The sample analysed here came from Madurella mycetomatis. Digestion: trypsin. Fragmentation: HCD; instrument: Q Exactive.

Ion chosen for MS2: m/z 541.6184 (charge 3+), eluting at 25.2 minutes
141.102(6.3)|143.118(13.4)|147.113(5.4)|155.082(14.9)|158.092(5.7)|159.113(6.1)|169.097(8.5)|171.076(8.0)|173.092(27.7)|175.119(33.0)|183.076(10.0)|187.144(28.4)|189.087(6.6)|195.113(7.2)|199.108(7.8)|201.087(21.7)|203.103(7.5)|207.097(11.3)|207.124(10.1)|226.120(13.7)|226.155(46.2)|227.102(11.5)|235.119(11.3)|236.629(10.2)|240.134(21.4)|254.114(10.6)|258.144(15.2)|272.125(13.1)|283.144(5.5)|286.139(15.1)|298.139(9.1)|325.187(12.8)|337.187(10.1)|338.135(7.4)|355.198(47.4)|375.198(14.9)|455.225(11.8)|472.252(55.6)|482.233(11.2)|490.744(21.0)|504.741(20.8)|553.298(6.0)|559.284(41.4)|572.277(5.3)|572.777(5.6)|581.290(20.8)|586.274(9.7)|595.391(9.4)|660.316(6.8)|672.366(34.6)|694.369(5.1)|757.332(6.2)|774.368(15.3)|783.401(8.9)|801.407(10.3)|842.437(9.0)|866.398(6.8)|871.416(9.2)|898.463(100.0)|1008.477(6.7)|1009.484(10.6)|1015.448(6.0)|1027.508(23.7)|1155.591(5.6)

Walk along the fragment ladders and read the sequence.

Since the precursor at m/z 541.6184 has charge 3+, its neutral mass is 1621.833 Da.

y series (read from the C-terminus; start 19.018, water plus a proton):
y1 175.119: +156.101 = R
y3 375.198: +200.079 = a gap that may be A + E (this step gives no order)
y4 472.252: +97.054 = P
y5 559.284: +87.032 = S
y6 672.366: +113.082 = L/I
y7 801.407: +129.041 = E
y8 898.463: +97.056 = P
y9 1027.508: +129.045 = E
y10 1155.591: +128.083 = K
End of the y ladder to MH+: 467.25 = a gap of unknown composition

b series, reading in from the N-terminus, initial value a proton (1.007):
b2 201.087: +200.080 = a gap that may be A + E (this step gives no order)
b3 272.125: +71.038 = A

Between the cleavages of b 272.125 and y 1155.591, by the precursor mass: 196.13 = a gap that may be P + V (this step gives no order)

What the steps support is <200.080>A<196.13>KEPELSP<200.079>R; they leave the rest open. Any L could be I.

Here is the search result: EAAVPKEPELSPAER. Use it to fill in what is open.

200.080: EA, 200.080 by calculation
196.13: VP, 196.121 by calculation
200.079: AE, 200.080 by calculation
Its calculated mass is 1621.831 Da, and the precursor gives 1621.833.

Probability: 99%
Annotated peaks: PA-CO internal 141.102 | y1-NH3 158.092 | PA internal 169.097 | a2 173.092 | y1 175.119 | b2-H2O 183.076 | EP-CO internal 199.108 | b2 201.087 | PK internal 226.155 | EP internal 227.102 | y4++ 236.629 | KE-H2O internal 240.134 | b3-H2O 254.114 | KE internal 258.144 | b3 272.125 | PAE internal 298.139 | PKE-H2O internal 337.187 | PKE internal 355.198 | y3 375.198 | y4-NH3 455.225 | y4 472.252 | y5 559.284 | PKEPE internal 581.290 | y6 672.366 | y7-H2O 783.401 | y7 801.407 | y8 898.463 | y9 1027.508 | y10 1155.591